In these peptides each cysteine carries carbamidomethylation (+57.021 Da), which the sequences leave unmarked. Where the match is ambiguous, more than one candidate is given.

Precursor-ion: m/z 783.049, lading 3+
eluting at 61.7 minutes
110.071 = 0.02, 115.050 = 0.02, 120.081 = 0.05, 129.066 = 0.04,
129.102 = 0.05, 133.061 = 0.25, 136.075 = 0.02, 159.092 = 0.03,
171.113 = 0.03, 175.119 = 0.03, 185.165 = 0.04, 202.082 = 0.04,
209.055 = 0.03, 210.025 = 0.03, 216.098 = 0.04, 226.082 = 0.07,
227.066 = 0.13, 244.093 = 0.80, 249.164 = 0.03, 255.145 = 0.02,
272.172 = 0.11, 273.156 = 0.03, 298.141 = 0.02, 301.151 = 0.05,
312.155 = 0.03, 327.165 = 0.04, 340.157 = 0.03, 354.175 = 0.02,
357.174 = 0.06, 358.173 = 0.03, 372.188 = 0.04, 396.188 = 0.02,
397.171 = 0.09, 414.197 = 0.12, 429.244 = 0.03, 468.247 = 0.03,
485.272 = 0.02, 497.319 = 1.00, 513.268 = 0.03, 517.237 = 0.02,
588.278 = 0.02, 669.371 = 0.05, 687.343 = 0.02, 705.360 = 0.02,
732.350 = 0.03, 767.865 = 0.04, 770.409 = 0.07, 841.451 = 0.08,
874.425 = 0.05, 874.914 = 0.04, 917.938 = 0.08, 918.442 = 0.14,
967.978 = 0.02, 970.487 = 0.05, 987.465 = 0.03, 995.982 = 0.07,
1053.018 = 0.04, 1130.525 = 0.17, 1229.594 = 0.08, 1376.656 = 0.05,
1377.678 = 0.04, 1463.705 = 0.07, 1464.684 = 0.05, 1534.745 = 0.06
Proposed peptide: DQIGVSGGVASFVCQ(+0.98)ATGDPKPR, 99%
Modifications: deamidation on Q15 | Elemental formula: C99H159N29O35S | Share of listed intensity explained: 79% | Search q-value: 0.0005 | Observed mass: 2346.125 Da
Explained peaks: y4 = 497.319, b2 = 244.093, y10 = 1130.525, y18 2+ M+1 = 918.442, b2-NH3 = 227.066, b4 = 414.197, y2 = 272.172, b4-NH3 = 397.171, y11 = 1229.594, y8 = 841.451, y18 2+ = 917.938, y7 = 770.409, b2-H2O = 226.082, y20 2+ = 995.982, y13 = 1463.705, y14 = 1534.745, b3 = 357.174, y12 = 1376.656, y9 = 970.487, immonium F = 120.081, y17 2+ = 874.425, int(GVSG) = 301.151, y6 = 669.371, a2 = 216.098, y14 2+ = 767.865, int(SGG) = 202.082, b5 = 513.268, y1 = 175.119, int(IG) = 171.113, y20-NH3 2+ = 987.465, b3-NH3 = 340.157, y4 2+ = 249.164, y13 2+ = 732.350, a5 = 485.272, int(GG) = 115.050, y2-NH3 = 255.145, b4-H2O = 396.188

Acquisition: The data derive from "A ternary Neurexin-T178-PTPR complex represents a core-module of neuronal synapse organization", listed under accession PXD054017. Organisms in this study: Mus musculus and Rattus norvegicus. Protease: trypsin.